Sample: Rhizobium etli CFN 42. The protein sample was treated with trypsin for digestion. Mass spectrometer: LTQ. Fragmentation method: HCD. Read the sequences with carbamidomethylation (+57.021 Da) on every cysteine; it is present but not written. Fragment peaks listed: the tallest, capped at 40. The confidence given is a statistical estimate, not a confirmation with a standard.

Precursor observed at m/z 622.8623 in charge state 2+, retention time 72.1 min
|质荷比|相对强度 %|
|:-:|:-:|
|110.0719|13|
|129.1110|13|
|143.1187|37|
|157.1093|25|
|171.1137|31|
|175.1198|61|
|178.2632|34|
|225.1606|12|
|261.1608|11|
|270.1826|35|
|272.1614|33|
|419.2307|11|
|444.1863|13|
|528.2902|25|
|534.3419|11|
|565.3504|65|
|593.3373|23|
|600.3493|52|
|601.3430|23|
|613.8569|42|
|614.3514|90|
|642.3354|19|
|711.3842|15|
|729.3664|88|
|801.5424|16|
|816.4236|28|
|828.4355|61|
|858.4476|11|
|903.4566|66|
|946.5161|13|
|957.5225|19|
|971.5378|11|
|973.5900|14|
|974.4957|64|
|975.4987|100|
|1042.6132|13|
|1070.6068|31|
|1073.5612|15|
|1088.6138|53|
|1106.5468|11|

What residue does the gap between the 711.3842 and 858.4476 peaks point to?
Taking the difference yields 147.0634, in agreement with phenylalanine (F), residue mass 147.0684.

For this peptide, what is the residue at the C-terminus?
Arginine [R].

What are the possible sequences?
#1 RPVAGTEFVIR: confident, 99%

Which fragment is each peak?
175.1198 is y1, 534.3419 is y4, 1088.6138 is y10, 711.3842 is b7, 858.4476 is b8, 957.5225 is b9, 1070.6068 is b10, 157.1093 is y1-H2O, 1042.6132 is a10, 613.8569 is precursor-H2O²⁺, 614.3514 is precursor-NH3²⁺
Probable co-eluting peptide: SALFVSNPQQR (2+, m/z 623.83): 272.1614 is b3, 419.2307 is b4, 528.2902 is y4, 642.3354 is y5, 729.3664 is y6, 816.4236 is b8, 828.4355 is y7, 975.4987 is y8